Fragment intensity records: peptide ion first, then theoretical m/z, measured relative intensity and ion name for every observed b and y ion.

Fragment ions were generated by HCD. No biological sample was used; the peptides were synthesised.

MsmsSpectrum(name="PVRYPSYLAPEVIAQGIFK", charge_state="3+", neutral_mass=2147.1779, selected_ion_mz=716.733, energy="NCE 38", ions=[(147.113,14,"y1"),(197.128,5,"b2"),(294.181,35,"y2"),(350.692,11,"b6(2+)"),(353.230,17,"b3"),(407.265,5,"y3"),(432.224,11,"b7(2+)"),(438.271,1,"y8(2+)"),(464.287,28,"y4"),(488.766,7,"b8(2+)"),(516.293,9,"b4"),(524.285,2,"b9(2+)"),(551.319,10,"y10(2+)"),(592.345,18,"y5"),(637.332,1,"b11(2+)"),(663.382,50,"y6"),(700.378,30,"b6"),(776.466,42,"y7"),(863.441,100,"b7"),(875.535,31,"y8"),(976.525,38,"b8"),(1001.543,2,"b18(2+)"),(1004.578,23,"y9"),(1047.562,46,"b9"),(1101.630,32,"y10"),(1172.667,4,"y11"),(1273.658,6,"b11")])

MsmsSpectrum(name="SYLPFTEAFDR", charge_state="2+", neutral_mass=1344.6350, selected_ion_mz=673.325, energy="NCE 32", ions=[(175.119,8,"y1"),(251.103,48,"b2"),(364.187,4,"b3"),(437.214,2,"y3"),(491.735,27,"y8(2+)"),(508.251,8,"y4"),(548.277,5,"y9(2+)"),(637.294,7,"y5"),(738.342,28,"y6"),(885.410,19,"y7"),(982.463,100,"y8"),(1095.547,6,"y9")])

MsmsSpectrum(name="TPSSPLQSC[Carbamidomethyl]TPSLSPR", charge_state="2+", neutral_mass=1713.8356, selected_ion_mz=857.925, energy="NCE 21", ions=[(199.108,15,"b2"),(272.172,38,"y2"),(286.140,15,"b3"),(359.204,54,"y3"),(373.172,54,"b4"),(583.309,23,"b6"),(656.373,62,"y6"),(671.843,100,"y12(2+)"),(711.367,31,"b7"),(715.359,38,"y13(2+)"),(757.420,23,"y7"),(758.875,46,"y14(2+)"),(798.399,15,"b8"),(807.401,46,"y15(2+)"),(917.451,23,"y8"),(958.430,15,"b9"),(1004.483,62,"y9"),(1059.478,31,"b10"),(1132.542,31,"y10"),(1245.626,8,"y11"),(1342.678,69,"y12"),(1356.646,23,"b13"),(1443.678,8,"b14"),(1516.742,15,"y14")])

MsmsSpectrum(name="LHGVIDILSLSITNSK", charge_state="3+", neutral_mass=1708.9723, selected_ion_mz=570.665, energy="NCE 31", ions=[(147.113,4,"y1"),(234.145,6,"y2"),(251.150,13,"b2"),(308.172,4,"b3"),(318.179,4,"b6(2+)"),(325.179,2,"y6(2+)"),(348.188,15,"y3"),(374.721,8,"b7(2+)"),(381.721,3,"y7(2+)"),(407.240,9,"b4"),(431.263,4,"b8(2+)"),(449.235,33,"y4"),(474.779,6,"b9(2+)"),(520.324,6,"b5"),(562.320,29,"y5"),(635.351,62,"b6"),(649.352,98,"y6"),(730.422,5,"y14(2+)"),(748.435,100,"b7"),(762.436,30,"y7"),(849.468,69,"y8"),(861.519,16,"b8"),(948.551,12,"b9"),(962.552,8,"y9")])

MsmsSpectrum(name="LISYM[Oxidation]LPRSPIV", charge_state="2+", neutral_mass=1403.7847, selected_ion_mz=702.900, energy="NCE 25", ions=[(118.086,5,"y1"),(227.175,47,"b2"),(231.170,1,"y2"),(314.207,17,"b3"),(328.223,10,"y3"),(415.255,7,"y4"),(464.768,6,"y8(2+)"),(477.271,3,"b4"),(539.292,4,"b9(2+)"),(546.299,10,"y9(2+)"),(571.356,8,"y5"),(587.818,14,"b10(2+)"),(589.816,36,"y10(2+)"),(624.306,20,"b5"),(644.360,23,"b11(2+)"),(646.358,8,"y11(2+)"),(668.409,100,"y6"),(737.390,16,"b6"),(781.493,34,"y7"),(928.528,30,"y8"),(990.544,6,"b8"),(1077.576,9,"b9"),(1091.592,16,"y9"),(1174.629,4,"b10"),(1178.624,84,"y10"),(1287.713,2,"b11")])

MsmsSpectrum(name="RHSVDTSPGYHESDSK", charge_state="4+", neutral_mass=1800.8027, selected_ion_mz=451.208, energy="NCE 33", ions=[(147.113,18,"y1"),(147.587,17,"b2(2+)"),(191.103,30,"b3(2+)"),(199.103,3,"b5(3+)"),(234.145,100,"y2"),(240.638,9,"b4(2+)"),(294.167,39,"b2"),(298.151,55,"b5(2+)"),(340.486,7,"y9(3+)"),(348.675,16,"b6(2+)"),(349.172,7,"y3"),(351.656,9,"y6(2+)"),(381.199,50,"b3"),(392.191,6,"b7(2+)"),(433.188,3,"y7(2+)"),(436.204,13,"y4"),(456.209,2,"b12(3+)"),(461.699,10,"y8(2+)"),(469.228,2,"b9(2+)"),(480.268,15,"b4"),(510.225,78,"y9(2+)"),(553.741,18,"y10(2+)"),(565.246,18,"y5"),(595.295,37,"b5"),(604.265,3,"y11(2+)"),(661.778,7,"y12(2+)"),(696.342,10,"b6"),(702.305,21,"y6"),(783.374,12,"b7"),(784.840,2,"b14(2+)"),(865.369,6,"y7"),(922.390,14,"y8"),(937.449,5,"b9"),(1019.443,20,"y9"),(1106.475,4,"y10")])

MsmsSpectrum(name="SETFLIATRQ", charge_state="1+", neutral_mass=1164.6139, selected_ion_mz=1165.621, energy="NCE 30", ions=[(147.076,7,"y1"),(217.082,7,"b2"),(303.178,14,"y2"),(318.130,28,"b3"),(404.225,17,"y3"),(465.198,44,"b4"),(475.262,31,"y4"),(578.282,80,"b5"),(588.346,13,"y5"),(691.366,36,"b6"),(701.430,12,"y6"),(762.403,17,"b7"),(848.499,13,"y7"),(949.547,100,"y8"),(1019.552,94,"b9")])